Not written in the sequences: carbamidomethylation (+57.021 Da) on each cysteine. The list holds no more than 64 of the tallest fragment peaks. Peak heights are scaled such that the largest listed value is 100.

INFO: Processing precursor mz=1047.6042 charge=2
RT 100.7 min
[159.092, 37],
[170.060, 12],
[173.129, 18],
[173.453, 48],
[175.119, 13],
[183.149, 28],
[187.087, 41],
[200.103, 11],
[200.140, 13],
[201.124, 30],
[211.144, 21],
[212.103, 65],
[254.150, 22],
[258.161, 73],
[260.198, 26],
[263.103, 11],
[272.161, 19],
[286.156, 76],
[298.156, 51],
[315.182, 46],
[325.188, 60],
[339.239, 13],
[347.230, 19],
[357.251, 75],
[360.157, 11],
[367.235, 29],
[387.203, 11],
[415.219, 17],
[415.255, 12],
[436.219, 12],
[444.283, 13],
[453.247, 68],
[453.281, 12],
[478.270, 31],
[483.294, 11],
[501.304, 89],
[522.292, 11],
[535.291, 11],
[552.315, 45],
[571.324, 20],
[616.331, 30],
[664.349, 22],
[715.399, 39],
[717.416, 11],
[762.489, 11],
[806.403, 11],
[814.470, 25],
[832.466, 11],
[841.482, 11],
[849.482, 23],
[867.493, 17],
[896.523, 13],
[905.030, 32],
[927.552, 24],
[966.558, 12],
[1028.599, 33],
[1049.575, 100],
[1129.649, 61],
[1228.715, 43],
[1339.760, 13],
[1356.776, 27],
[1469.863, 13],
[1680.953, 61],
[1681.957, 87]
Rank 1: VWKPNLQVTTLVVN[+0.9840]GSPIK
P(correct): 98%
Elemental formula: C97H160N24O27; Monoisotopic mass: 2093.1885 Da; Explained intensity: 73%; Bonds covered: 15 of 18; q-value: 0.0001; Observed mass: 2093.194 Da
Interpreted peaks:
| m/z | ion |
|---|---|
| 159.092 | imm W |
| 173.129 | int VT-CO |
| 183.149 | int PI-CO |
| 201.124 | int VT |
| 211.144 | int PI |
| 212.103 | int PN |
| 258.161 | a2 |
| 260.198 | y2 |
| 286.156 | b2 |
| 315.182 | int WK |
| 325.188 | int PNL |
| 339.239 | y3-H2O |
| 357.251 | y3 |
| 415.255 | int VTTL |
| 444.283 | y4 |
| 453.247 | int PNLQ |
| 453.281 | int KPNL |
| 483.294 | y5-H2O |
| 501.304 | y5 |
| 552.315 | int PNLQV |
| 616.331 | y6 |
| 715.399 | y7 |
| 814.470 | y8 |
| 832.466 | y16-NH3^2 |
| 896.523 | y17-NH3^2 |
| 905.030 | y17^2 |
| 927.552 | y9 |
| 1028.599 | y10 |
| 1049.575 | b9-NH3 |
| 1129.649 | y11 |
| 1228.715 | y12 |
| 1339.760 | y13-NH3 |
| 1356.776 | y13 |
| 1469.863 | y14 |
| 1680.953 | y16 |
| 1681.957 | y16 M+1 |

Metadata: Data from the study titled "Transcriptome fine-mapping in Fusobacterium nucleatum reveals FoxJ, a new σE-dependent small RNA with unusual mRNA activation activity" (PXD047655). The biological source of the sample is Fusobacterium nucleatum subsp. nucleatum ATCC 23726. Proteins were cut into peptides with trypsin. How were the spectra acquired? On Orbitrap Fusion, using HCD.